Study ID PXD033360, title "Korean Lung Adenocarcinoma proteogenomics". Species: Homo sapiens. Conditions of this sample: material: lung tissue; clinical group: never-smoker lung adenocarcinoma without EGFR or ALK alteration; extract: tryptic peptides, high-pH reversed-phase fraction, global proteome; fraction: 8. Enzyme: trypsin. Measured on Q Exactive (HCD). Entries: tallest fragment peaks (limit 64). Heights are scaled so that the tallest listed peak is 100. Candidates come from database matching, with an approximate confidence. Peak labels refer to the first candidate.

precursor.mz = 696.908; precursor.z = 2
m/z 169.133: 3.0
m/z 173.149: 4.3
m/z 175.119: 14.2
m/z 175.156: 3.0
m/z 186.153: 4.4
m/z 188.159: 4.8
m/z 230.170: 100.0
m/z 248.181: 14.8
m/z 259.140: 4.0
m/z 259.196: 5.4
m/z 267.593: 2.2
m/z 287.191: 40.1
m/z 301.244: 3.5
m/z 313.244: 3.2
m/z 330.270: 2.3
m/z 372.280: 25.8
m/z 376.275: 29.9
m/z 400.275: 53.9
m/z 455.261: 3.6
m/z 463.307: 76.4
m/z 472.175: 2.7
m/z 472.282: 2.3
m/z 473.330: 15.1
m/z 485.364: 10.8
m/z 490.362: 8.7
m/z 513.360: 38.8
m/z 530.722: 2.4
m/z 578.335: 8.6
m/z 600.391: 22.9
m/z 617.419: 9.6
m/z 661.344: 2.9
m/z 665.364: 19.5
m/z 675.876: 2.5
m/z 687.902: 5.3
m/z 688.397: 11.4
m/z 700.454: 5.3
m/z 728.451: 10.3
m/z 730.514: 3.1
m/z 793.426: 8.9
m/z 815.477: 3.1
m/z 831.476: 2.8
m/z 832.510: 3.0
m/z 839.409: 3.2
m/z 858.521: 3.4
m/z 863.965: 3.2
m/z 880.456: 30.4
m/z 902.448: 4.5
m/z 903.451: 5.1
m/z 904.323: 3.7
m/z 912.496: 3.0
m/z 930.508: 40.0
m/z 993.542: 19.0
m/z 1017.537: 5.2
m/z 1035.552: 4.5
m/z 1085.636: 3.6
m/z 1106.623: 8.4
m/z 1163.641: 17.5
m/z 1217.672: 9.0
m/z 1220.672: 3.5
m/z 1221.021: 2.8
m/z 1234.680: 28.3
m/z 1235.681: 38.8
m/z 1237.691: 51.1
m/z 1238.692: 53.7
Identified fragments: 376.275 is y1 | 463.307 is y2 | 578.335 is y3 | 665.364 is y4 | 793.426 is y5 | 880.456 is y6 | 993.542 is y7 | 1106.623 is y8 | 287.191 is b1 | 400.275 is b2 | 513.360 is b3 | 600.391 is b4 | 728.451 is b5 | 815.477 is b6 | 930.508 is b7 | 1017.537 is b8 | 912.496 is b7-H2O | 259.196 is a1 | 372.280 is a2 | 485.364 is a3 | 700.454 is a5 | 687.902 is precursor-H2O++ | 688.397 is precursor-NH3++ | 230.170 is whole tag
Match: [TMT6plex]-GLLSQSDSK[TMT6plex]
How sure: 99%
Other candidates: none close
PTMs: a TMT 6/10/11-plex tag on the N-terminus and a TMT 6/10/11-plex tag on K9
Formula: C54[13C]8H107N13[15N]2O20
Calculated monoisotopic mass: 1391.8026 Da
Explained intensity: 62%
Bonds covered: 8 of 8
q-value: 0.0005
Observed mass: 1391.801 Da
Stretches of unproven order: none